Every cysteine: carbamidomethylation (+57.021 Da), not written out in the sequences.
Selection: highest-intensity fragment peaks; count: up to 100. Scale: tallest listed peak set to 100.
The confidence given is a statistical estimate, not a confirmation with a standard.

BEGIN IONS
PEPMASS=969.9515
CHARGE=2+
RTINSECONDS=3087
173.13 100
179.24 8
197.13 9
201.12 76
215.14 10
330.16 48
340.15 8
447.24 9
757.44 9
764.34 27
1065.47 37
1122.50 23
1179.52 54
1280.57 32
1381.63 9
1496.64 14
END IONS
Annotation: 173.13 = a2 | 201.12 = b2 | 330.16 = b3 | 447.24 = y3 | 764.34 = y6 | 1065.47 = y9 | 1122.50 = y10 | 1179.52 = y11 | 1280.57 = y12 | 1496.64 = y14
Proposed peptides:
* TVEIDTTGGPGFGMEHYK	secure, 99%
Formula: C85H127N21O29S
Monoisotopic mass: 1937.8829 Da
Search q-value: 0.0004

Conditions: In terms of species, the sample is from Hyphomicrobium sp. MC8b. The sample: strain: MC8b; material: cells; medium: mineral minimal medium; time: exponential phase; genome: PRJEB40967. Cleavage enzyme: trypsin. Measured on Q Exactive HF.